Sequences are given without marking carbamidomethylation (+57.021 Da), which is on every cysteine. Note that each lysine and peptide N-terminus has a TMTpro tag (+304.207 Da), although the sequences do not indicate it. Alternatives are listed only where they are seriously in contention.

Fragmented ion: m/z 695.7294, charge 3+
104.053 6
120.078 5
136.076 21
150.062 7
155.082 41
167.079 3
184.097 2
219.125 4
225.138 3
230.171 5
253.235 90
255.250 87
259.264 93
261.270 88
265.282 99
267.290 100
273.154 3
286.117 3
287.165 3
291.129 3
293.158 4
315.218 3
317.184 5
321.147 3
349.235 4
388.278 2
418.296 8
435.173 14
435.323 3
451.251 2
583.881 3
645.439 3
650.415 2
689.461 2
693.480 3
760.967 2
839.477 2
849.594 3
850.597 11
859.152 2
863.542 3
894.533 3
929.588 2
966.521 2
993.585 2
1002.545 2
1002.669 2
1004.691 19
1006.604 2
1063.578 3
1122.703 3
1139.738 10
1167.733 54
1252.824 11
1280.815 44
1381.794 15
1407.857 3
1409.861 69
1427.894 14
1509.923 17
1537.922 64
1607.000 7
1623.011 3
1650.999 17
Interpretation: LKPGYLEQLPGMM
Confidence: 0.99
Backbone bonds with an ion: 7 of 12
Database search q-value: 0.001
Observed mass: 2084.166 Da
Termini: one end was not made by the enzyme
Residues whose order the peaks leave open: P3-Y5, P10-M13
Peak annotations:
y4	435.17
b1	418.30
b2	850.60
b5	1167.73
b6	1280.82
b7	1409.86
b8	1537.92
b9	1651.00
b11-NH3^2	894.53
a5	1139.74
a6	1252.82
a8	1509.92
a9	1623.01
M immonium	104.05
Y immonium	136.08

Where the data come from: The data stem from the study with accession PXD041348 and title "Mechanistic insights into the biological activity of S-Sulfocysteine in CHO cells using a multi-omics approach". The sample derives from Cricetulus griseus. Conditions of this sample: run type: fraction series; strain: CHO-K1 GS; material: cells; extract: tryptic peptides, high pH reversed-phase fraction; fraction: fraction 4. Digestion enzyme: trypsin. Data were collected on timsTOF Pro.